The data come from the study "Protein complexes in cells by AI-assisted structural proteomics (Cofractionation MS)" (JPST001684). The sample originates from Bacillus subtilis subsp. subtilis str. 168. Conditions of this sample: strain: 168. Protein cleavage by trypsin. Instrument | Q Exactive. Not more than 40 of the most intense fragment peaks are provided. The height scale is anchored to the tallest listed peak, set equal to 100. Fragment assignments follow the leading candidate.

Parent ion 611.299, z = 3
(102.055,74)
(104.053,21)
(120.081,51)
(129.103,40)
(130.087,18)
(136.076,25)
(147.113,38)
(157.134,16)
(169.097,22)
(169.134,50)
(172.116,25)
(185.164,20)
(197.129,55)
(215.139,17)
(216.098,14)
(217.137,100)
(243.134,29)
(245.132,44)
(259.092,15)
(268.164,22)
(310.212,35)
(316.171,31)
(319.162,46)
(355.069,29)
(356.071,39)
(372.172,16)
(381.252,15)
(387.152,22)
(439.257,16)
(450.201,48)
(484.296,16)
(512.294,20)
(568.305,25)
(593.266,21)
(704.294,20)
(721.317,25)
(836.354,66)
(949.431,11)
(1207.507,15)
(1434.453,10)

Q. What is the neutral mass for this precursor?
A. It comes to 1830.875 Da, via (m/z − 1.00728) × 3.

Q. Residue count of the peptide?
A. Length: 16 residues.

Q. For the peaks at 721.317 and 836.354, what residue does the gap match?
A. Difference 115.037, in line with aspartate (D) (residue mass 115.027).

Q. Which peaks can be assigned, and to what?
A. y1 = 147.113, y3 = 319.162, y4 = 450.201, y5 = 593.266, y6 = 721.317, y7 = 836.354, y8 = 949.431, y10 = 1207.507, b2 = 245.132, b3 = 316.171, b5 = 512.294, y1-H2O = 129.103, y1-NH3 = 130.087, y6-NH3 = 704.294, a2 = 217.137, a5 = 484.296, int. AP = 169.097, int. PV-CO = 169.134, int. PV = 197.129, int. LE-CO = 215.139, int. LE = 243.134, int. EE = 259.092, int. APV = 268.164, int. PVL = 310.212, int. IAPV = 381.252, int. DQE(me) = 387.152, int. PVLE = 439.257, imm(E) = 102.055, imm(M) = 104.053

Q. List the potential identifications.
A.
- MIAPVLEELDQE(me)MGDK [high, 90%]